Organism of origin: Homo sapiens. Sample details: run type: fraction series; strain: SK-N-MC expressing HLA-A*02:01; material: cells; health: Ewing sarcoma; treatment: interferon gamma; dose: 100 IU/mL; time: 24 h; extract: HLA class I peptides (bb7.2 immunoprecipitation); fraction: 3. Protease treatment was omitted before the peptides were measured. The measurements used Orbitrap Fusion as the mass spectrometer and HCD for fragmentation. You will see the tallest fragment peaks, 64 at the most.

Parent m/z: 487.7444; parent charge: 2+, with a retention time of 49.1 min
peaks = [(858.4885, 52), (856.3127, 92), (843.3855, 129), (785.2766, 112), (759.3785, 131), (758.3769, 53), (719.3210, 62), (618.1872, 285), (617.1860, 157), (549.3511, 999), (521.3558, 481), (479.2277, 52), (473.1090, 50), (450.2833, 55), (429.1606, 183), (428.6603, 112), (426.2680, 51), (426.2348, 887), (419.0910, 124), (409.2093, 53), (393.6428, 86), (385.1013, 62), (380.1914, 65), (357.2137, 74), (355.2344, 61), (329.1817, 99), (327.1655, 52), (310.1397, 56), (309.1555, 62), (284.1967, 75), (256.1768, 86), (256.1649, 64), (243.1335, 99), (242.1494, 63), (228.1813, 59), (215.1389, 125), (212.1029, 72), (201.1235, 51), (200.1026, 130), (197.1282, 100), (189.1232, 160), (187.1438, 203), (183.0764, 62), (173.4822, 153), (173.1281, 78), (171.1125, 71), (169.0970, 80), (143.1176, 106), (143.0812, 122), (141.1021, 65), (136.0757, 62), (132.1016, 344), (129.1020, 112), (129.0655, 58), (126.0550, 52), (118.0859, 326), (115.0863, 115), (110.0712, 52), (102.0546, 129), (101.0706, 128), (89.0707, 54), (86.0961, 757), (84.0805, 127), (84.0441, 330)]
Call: AALSENEQL [probable]
Modified residues: none; Molecular formula: C40H67N11O17; Precursor error: +2.7 ppm; Explained intensity: 25%; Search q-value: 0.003; Protein match: Cyclic AMP-dependent transcription factor ATF-6 alpha (ATF6, P18850); Residues: 340-348; Observed mass: 973.474 Da
Assigned peaks:
imm L/I: 86.0961
y1: 132.1016
imm E-18: 84.0441
imm E: 102.0546
b8: 843.3855
imm Q: 101.0706
b2: 143.0812
a2: 115.0863
y2-17: 243.1335
b3: 256.1649
y2-18: 242.1494
y6: 719.3210
parent-17^2: 479.2277
Another precursor seems to contribute: RVPPVPPNV (2+), giving y1 118.0859, b2 256.1768, y3 329.1817, y4 426.2348, b4 450.2833, b5 549.3511